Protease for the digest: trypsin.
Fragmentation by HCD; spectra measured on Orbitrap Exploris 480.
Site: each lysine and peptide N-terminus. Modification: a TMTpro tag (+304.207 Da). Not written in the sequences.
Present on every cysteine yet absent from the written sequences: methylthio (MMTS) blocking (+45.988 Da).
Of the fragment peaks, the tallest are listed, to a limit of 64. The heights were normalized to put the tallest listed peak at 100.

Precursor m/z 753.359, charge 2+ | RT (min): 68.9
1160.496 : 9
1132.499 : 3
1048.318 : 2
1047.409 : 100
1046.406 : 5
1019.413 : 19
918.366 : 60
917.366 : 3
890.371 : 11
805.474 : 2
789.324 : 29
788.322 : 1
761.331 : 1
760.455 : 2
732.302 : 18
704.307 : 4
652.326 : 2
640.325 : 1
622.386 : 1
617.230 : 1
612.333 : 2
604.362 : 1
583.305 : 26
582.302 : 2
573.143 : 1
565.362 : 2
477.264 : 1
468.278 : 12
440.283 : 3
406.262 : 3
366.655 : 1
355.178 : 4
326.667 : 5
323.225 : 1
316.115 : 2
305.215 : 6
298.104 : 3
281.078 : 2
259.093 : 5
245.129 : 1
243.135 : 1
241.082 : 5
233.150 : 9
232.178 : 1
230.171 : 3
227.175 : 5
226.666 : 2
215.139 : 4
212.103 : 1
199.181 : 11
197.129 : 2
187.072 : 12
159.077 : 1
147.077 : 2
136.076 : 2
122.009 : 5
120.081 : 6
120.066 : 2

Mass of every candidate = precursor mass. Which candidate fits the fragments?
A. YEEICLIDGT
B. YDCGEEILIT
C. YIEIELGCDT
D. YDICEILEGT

Answer B: YDCGEEILIT. The matched b and y ions number 2 for A, 9 for B, 2 for C and 3 for D.

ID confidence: 0.99
Assigned peaks: 1047.409 (b6), 918.366 (b5), 789.324 (b4), 583.305 (b2), 1019.413 (a6), 732.302 (b3), 187.072 (int GE), 468.278 (b1), 199.181 (int IL-CO), 890.371 (a5), 1160.496 (b7), 233.150 (y2), 305.215 (tag ion), 227.175 (int IL), 259.093 (int EE), 241.082 (int EE-H2O), 215.139 (y2-H2O), 704.307 (a3), 440.283 (a1), 298.104 (int GEE-H2O), 1132.499 (a7), 316.115 (int GEE), 120.066 (y1), 136.076 (imm(Y)), 159.077 (int GE-CO), 243.135 (int EI), 761.331 (a4)